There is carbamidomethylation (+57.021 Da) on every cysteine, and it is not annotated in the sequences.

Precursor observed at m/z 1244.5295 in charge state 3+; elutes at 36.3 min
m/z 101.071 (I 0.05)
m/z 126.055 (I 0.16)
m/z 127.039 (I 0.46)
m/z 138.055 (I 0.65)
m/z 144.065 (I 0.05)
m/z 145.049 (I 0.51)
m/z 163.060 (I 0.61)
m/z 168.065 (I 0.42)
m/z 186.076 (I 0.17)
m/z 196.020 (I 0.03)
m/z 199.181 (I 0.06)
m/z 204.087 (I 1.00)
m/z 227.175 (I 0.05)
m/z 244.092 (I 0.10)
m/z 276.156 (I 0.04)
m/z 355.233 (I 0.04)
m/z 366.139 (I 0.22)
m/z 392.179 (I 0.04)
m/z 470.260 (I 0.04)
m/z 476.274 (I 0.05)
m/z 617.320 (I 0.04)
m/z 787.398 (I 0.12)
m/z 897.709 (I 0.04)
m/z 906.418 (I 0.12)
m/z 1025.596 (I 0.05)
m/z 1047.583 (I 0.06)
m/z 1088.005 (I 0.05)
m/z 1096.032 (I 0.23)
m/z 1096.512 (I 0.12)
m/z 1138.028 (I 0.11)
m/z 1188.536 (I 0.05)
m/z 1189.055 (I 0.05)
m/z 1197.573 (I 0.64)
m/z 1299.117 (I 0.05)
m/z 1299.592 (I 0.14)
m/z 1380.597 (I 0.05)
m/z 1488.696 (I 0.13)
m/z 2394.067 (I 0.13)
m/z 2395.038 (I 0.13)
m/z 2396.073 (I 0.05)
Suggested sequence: ILQDFSSDPSSN[Glycan:HexNAc2Hex7]LSSHSLEK
ID confidence: good, 90%
Could also be: nothing close
Mods: an N-glycan of composition HexNAc2Hex7 on N12
Formula: C151H243N27O81
Theoretical neutral mass: 3730.5726 Da
Error: -1.6 ppm
Explained intensity: 58%
Protein: Extracellular serine/threonine protein kinase FAM20C (FAM20C, Q8IXL6)
Protein's organism: Homo sapiens
Measured neutral mass: 3730.567 Da
Fragment matches: 276.16 -> y2 | 476.27 -> y4 | 787.40 -> y7 | 227.18 -> b2 | 355.23 -> b3 | 470.26 -> b4 | 617.32 -> b5 | 906.42 -> b8 | 199.18 -> a2 | 138.06 -> ox HexNAc fragment | 144.07 -> ox HexNAc fragment | 168.07 -> ox HexNAc-2H2O | 186.08 -> ox HexNAc-H2O | 204.09 -> ox HexNAc | 366.14 -> ox HexHexNAc | 1096.03 -> Y0(2+) | 1197.57 -> Y1(2+) | 1299.12 -> Y2(2+) | 244.09 -> internal QD | 101.07 -> imm Q

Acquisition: The specimen is from Homo sapiens. Sample conditions: strain: HepG2; material: cells; genotype: FLAG-tagged Fam20C overexpression; extract: anti-FLAG immunoprecipitation, in-gel digest. The protease here was trypsin. Instrument: Q Exactive, HCD.